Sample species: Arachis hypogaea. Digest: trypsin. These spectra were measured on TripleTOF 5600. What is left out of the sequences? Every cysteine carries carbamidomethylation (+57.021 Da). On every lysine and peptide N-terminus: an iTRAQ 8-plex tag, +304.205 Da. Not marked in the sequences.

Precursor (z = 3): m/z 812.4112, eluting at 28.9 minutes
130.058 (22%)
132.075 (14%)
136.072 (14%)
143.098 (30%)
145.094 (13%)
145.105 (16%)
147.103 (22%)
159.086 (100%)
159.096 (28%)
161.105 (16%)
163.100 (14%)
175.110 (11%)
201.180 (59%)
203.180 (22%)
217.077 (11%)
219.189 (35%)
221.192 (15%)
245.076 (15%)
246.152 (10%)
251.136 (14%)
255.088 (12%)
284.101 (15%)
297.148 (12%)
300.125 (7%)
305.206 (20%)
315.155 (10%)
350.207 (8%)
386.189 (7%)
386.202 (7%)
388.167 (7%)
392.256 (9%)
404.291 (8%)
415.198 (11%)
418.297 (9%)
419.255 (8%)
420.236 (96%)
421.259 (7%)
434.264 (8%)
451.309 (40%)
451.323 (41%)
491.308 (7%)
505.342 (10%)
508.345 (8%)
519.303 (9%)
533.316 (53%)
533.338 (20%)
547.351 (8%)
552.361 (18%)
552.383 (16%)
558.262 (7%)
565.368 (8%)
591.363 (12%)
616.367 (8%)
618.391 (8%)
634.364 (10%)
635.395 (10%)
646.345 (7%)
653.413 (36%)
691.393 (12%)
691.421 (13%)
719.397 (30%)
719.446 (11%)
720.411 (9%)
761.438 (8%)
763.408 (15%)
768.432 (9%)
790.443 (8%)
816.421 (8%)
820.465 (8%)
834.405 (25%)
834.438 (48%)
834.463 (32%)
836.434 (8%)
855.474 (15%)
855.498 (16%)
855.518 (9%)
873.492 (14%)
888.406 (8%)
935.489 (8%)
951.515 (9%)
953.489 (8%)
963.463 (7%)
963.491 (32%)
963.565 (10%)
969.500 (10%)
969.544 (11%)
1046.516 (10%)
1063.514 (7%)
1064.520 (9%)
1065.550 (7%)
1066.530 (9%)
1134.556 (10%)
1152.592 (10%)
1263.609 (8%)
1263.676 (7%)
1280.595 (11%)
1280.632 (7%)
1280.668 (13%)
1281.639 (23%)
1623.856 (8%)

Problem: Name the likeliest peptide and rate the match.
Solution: DLWDETSEWNSDTTK
Assignment confidence: near certain
Also possible: -

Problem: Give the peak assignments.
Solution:
m/z 420.236: b1
m/z 451.323: y1
m/z 533.316: b2
m/z 552.361: y2
m/z 635.395: y3-H2O
m/z 653.413: y3
m/z 691.421: a3
m/z 719.397: b3
m/z 768.432: y4
m/z 816.421: b4-H2O
m/z 834.438: b4
m/z 855.474: y5
m/z 951.515: y6-H2O
m/z 963.463: b5
m/z 969.500: y6
m/z 1046.516: b6-H2O
m/z 1064.520: b6
m/z 1280.595: b8

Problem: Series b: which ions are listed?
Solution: b1, b2, b3, b4, b5, b6 and b8.

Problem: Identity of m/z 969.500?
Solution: The peak at m/z 969.500 belongs to y6, i.e. the last 6 residues (NSDTTK), charge 1+.